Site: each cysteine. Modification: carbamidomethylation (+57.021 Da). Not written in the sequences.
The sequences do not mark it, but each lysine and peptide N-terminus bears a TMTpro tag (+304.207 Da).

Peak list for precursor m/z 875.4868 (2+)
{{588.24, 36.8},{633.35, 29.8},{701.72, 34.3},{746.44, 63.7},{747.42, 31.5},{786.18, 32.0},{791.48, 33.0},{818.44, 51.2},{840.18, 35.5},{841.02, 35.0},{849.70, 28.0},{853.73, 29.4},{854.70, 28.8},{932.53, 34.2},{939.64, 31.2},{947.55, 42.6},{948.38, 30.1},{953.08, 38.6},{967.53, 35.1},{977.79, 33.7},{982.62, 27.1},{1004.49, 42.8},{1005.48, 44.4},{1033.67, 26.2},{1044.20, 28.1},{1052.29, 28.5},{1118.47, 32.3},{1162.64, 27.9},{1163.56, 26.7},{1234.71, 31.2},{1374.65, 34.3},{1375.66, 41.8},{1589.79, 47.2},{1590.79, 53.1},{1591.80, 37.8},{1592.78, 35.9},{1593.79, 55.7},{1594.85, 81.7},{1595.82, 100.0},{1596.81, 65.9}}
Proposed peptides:
1. AGSLLWMVATSPGR | 90%
Molecular formula: C72[13C]7H129N19[15N]2O21S
Calculated mass: 1748.9568 Da
Share of listed intensity explained: 22%
From protein: SUN domain-containing protein 2 (SUN2, Q9UH99)
Organism: Homo sapiens
Neutral mass: 1748.959 Da
Peak annotations: 746.44 (b_5); 818.44 (y_8); 1004.49 (y_9); 588.24 (y_6); 1374.65 (y_13); 932.53 (b_6); 747.42 (b_5 M+1); 633.35 (b_4); 1162.64 (b_8)

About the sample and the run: Biological source: Homo sapiens. Experimental condition: material: retina (macular punch inferior to fovea); mixed in multiplex: post-mortem interval 12 h and 18 h, 7 donors; fraction: high pH fraction 35% acetonitrile. Proteins were cut into peptides with trypsin. For these measurements the instrument was Orbitrap Eclipse and fragmentation was done by CID. Fragment tolerance: 0.5 m/z.